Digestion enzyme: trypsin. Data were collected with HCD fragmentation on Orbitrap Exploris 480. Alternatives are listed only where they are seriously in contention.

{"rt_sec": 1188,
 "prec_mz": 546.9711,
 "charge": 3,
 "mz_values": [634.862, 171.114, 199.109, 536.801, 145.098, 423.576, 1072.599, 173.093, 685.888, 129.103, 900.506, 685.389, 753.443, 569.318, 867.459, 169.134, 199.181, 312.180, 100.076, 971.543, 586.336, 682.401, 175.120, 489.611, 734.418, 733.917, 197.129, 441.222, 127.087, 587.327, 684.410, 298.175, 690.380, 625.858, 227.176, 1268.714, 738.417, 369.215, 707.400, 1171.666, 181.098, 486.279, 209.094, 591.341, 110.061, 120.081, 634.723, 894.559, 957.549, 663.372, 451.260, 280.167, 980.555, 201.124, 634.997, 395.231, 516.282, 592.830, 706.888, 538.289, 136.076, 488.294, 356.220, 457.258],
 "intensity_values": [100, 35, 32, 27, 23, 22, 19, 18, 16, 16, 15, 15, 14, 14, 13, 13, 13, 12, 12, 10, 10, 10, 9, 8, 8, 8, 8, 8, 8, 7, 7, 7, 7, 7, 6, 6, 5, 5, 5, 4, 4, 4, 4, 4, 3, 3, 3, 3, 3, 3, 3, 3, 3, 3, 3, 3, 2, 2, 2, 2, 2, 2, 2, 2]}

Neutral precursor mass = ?
Applying (m/z − 1.00728) × 3 yields 1637.891 Da.

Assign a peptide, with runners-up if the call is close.
1. ATPTPVTAFAIKEHR (confidence 99%)

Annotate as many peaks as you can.
175.12,y1
312.18,y2
441.22,y3
569.32,y4
682.40,y5
753.44,y6
900.51,y7
971.54,y8
486.28,y8++
1072.60,y9
536.80,y9++
1171.67,y10
586.34,y10++
1268.71,y11
634.86,y11++
685.39,y12++
457.26,y12+++
733.92,y13++
489.61,y13+++
173.09,b2
625.86,y11-H2O++
591.34,b12-NH3++
145.10,a2
169.13,internal-PV-CO
171.11,internal-TP-CO
181.10,internal-TP-H2O
197.13,internal-PV
199.11,internal-TP
201.12,internal-VT
280.17,internal-TPV-H2O
298.18,internal-TPV
369.22,internal-PVTA
395.23,internal-PTPV
516.28,internal-PVTAF
120.08,imm(F)
685.89,y12++ M+1
734.42,y13++ M+1